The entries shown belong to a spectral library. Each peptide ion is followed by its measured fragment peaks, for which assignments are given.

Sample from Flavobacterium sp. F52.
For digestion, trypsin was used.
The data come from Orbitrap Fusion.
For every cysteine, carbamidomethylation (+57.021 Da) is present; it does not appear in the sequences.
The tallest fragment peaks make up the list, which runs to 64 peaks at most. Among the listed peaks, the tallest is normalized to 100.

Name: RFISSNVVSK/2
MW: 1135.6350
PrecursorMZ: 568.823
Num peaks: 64
234.146 20 y2
235.112 9
324.142 5
333.214 8 y3
344.183 5 b6-H2O²⁺
360.233 5
380.209 8
381.215 25
389.273 7 a3
402.722 5 b7²⁺
415.727 5
417.258 9 b3
429.725 8
429.733 11
429.745 7
436.216 5
438.728 58
441.747 6
447.718 5
448.219 6
455.250 5
461.282 23
481.156 5
503.750 5
503.760 7
503.779 6
504.293 6 b4
505.731 11
508.252 5
512.263 37
517.259 14
519.782 5
550.251 5
551.780 5
551.814 5
559.820 15 parent-H2O²⁺
560.307 20 parent-NH3²⁺
560.769 28
573.311 5 b5-H2O
576.310 25
592.326 6
632.338 5
658.230 6
677.367 10 a6
678.268 5
688.346 8 b6-NH3
705.364 100 b6
723.381 5
728.433 6
745.415 5
748.353 7
752.372 5
761.428 11
776.440 37 a7
787.401 6 b7-NH3
804.432 88 b7
875.507 37 a8
876.450 18
896.448 10
903.500 73 b8
972.527 5 b9-H2O
979.958 5
990.527 14 b9
991.539 16 b9 M+1
Probability correct: 0.99

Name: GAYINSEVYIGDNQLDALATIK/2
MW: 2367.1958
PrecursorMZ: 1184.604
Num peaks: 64
359.195 10
361.244 22 y3
377.219 9 a4
378.224 10
405.212 13 b4
432.281 41 y4
453.263 11
453.268 14
469.261 7
475.290 9
476.174 16
519.257 18 b5
602.221 10
606.296 19 b6
616.405 9 y6
634.326 11
636.328 8
672.862 10
676.848 9
706.332 13
718.295 22 b7-NH3
722.897 7
731.426 16 y7
733.386 15
735.331 46 b7
736.325 15
750.842 7
795.445 9
800.399 16
805.365 11
806.402 13 a8
815.952 11
816.374 11 b8-H2O
834.396 100 b8
834.887 8
842.374 10
844.505 9 y8
859.447 10
876.910 7
888.473 8
899.435 9
909.984 8
921.464 24
932.493 13
934.509 8
958.500 11
960.498 13
964.504 14
968.969 7
972.567 10 y9
982.499 14 y18²⁺
983.473 9
997.457 44 b9
1035.472 10
1039.531 13
1094.522 10
1110.546 35 b10
1121.553 11
1157.174 8
1176.090 32 parent-NH3²⁺
1186.911 9
1187.098 64
1258.655 47 y12
1372.769 8
Probability correct: 0.99